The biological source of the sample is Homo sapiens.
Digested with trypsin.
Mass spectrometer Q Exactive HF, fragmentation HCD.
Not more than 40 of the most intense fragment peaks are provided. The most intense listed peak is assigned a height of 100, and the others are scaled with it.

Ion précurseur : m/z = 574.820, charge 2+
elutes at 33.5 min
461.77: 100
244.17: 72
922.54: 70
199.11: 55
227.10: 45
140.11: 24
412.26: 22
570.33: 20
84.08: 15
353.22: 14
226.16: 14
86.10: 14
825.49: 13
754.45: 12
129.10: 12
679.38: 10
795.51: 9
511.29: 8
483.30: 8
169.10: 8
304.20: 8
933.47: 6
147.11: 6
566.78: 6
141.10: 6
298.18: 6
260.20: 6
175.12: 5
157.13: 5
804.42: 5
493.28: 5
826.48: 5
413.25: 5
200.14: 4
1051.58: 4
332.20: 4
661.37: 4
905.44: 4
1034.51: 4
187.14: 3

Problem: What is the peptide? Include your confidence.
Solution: PEPAK(prop)SAPAPK (probable, 90%)

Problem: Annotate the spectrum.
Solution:
461.77	y9²⁺
244.17	y2
922.54	y9
199.11	a2
227.10	b2
412.26	y4
570.33	y6
84.08	imm K-NH3
353.22	int PAK(prop)
226.16	y2-H2O
825.49	y8
754.45	y7
129.10	y1-H2O
511.29	int PAK(prop)SA
483.30	y5
169.10	int PA
147.11	y1
141.10	int PA-CO
298.18	y3-NH3
1051.58	y10

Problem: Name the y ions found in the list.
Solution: y1, y2, y4, y5, y6, y7, y8, y9 and y10.

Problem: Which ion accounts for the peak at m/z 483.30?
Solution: For m/z 483.30, the assignment is y5: the last 5 residues (APAPK), charge 1+.

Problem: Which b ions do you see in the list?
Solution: b2.

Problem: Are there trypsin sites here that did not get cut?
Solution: No, none.